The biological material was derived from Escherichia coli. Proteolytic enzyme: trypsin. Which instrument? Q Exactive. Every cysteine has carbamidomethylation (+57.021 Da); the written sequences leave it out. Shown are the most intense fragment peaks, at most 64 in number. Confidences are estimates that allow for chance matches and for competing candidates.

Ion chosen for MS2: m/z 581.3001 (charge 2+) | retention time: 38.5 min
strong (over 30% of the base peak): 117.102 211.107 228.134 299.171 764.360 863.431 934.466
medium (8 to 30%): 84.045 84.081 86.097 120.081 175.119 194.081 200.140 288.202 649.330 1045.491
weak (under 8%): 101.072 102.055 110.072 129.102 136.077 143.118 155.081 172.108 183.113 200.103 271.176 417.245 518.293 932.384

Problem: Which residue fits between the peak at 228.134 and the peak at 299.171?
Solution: The spacing of 71.037 matches alanine (A), whose residue mass is 71.037.

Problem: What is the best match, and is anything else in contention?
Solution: VQAVDMTELR
Conf.: 0.99

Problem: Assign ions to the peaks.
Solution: 84.045 (immonium E-H2O) | 86.097 (immonium L/I) | 101.072 (immonium Q) | 102.055 (immonium E) | 172.108 (internal QA-CO) | 175.119 (y1) | 200.103 (internal QA) | 200.140 (a2) | 211.107 (b2-NH3) | 228.134 (b2) | 271.176 (a3) | 288.202 (y2) | 299.171 (b3) | 417.245 (y3) | 518.293 (y4) | 649.330 (y5) | 764.360 (y6) | 863.431 (y7) | 934.466 (y8) | 1045.491 (y9-NH3)